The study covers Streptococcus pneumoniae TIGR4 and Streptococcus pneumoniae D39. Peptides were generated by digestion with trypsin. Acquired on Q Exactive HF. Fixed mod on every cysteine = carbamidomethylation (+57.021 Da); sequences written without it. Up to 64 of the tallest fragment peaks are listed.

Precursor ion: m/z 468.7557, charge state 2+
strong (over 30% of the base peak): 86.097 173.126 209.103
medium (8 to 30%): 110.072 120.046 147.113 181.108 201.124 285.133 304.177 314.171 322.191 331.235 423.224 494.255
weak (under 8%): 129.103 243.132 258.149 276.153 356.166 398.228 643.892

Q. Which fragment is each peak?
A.
86.097  immonium L/I
129.103  y1-H2O
147.113  y1
173.126  a2
201.124  b2
243.132  IE internal
258.149  y2-H2O
276.153  y2
314.171  IEA internal
423.224  y3
494.255  y4

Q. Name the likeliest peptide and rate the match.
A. SIIEAFEK
Match confidence: 0.99

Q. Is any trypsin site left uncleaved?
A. Zero missed sites.